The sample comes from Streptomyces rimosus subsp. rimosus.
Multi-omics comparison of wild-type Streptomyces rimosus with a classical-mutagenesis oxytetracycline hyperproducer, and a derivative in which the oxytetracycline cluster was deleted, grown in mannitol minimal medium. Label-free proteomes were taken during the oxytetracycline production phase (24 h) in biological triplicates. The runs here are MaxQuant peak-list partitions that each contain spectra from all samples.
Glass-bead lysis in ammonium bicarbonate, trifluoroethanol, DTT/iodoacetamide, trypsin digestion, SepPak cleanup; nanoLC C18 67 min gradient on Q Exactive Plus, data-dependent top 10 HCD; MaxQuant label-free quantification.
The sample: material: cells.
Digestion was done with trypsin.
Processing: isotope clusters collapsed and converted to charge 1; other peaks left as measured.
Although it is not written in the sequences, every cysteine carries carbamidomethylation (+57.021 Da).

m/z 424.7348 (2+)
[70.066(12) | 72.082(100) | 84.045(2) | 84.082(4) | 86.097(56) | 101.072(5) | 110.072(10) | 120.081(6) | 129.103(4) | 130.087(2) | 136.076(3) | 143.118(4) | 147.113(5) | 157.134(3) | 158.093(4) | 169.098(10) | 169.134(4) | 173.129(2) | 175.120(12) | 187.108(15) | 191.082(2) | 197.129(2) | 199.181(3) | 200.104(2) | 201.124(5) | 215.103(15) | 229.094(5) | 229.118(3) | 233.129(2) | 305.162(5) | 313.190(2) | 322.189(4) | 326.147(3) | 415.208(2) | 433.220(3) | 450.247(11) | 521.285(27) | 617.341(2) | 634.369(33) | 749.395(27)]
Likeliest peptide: VDLAQFR (prob. 99%)
Modified residues: none | Precursor mass error: -0.2 ppm | Explained intensity: 80% | Bonds covered: 6 of 6 | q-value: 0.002 | Order not fixed by the main ion series: none
Labelled peaks: 72.082 (imm. V) | 86.097 (imm. L/I) | 634.369 (y5) | 521.285 (y4) | 749.395 (y6) | 187.108 (a2) | 215.103 (b2) | 175.120 (y1) | 450.247 (y3) | 120.081 (imm. F) | 101.072 (imm. Q) | 201.124 (int. DL-CO) | 305.162 (y2-NH3) | 322.189 (y2) | 158.093 (y1-NH3) | 433.220 (y3-NH3) | 229.118 (int. DL) | 200.104 (int. AQ) | 84.045 (imm. Q-NH3) | 617.341 (y5-NH3) | 313.190 (int. LAQ)